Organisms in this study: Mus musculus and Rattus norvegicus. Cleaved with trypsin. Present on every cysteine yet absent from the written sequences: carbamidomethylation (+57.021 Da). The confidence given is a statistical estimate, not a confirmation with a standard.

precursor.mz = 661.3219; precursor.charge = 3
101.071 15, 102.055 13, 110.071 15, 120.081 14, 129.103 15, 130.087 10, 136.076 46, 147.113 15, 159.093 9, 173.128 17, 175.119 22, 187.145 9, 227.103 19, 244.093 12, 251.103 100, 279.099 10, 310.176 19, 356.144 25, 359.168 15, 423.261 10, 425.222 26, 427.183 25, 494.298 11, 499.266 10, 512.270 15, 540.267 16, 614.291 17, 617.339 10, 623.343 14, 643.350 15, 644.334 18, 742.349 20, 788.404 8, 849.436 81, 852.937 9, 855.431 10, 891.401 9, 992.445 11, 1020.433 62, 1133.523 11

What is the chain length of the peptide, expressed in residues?
16 residues long.

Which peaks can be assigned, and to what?
ion	m/z
y1	147.113
y2	310.176
y3	423.261
y4	494.298
y5	623.343
y7	849.436
y7^2+	425.222
y13^2+	788.404
b2	279.099
b7	891.401
b8	1020.433
b9	1133.523
y1-H2O	129.103
y1-NH3	130.087
a2	251.103
a8	992.445
int(PE)	227.103
int(QD)	244.093
int(PEE)	356.144
int(PEEA)	427.183
int(QDVR)	499.266
int(PEEAL)	540.267
Q immonium	101.071
E immonium	102.055
Y immonium	136.076

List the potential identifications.
DYQDVRNEIPEEALYK (confidence 99%)